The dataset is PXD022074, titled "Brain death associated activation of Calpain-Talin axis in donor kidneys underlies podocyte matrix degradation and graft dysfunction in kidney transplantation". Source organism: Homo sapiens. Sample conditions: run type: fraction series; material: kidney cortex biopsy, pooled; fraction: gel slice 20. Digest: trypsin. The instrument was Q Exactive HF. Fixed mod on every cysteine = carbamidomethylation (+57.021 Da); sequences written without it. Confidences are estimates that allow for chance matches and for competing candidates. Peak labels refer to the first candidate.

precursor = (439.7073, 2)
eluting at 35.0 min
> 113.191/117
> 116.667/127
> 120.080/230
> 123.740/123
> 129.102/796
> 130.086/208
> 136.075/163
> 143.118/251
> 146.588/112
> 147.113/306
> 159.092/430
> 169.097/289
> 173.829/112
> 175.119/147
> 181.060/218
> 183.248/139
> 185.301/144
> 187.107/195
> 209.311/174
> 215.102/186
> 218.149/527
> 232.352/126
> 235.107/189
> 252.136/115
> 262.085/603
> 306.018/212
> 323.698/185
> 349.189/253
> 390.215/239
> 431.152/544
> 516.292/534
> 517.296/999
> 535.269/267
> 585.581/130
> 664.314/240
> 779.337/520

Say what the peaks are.
y1+ at 147.113, y2+ at 218.149, y3+ at 349.189, y4+ at 535.269, y5+ at 664.314, y6+ at 779.337, b2+ at 215.102, y1-H2O+ at 129.102, y1-NH3+ at 130.086, a2+ at 187.107, internal DEW at 431.152, immonium W at 159.092

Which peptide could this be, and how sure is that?
- VDEWMAK, probability 0.99

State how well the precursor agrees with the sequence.
Calc. m/z 439.7075, error -0.4 ppm.

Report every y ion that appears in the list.
y1, y2, y3, y4, y5 and y6.

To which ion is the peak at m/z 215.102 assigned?
The ion b2+ gives the peak at m/z 215.102; it corresponds to the first 2 residues (VD), charge 1+.

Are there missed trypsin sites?
Missed sites: 0.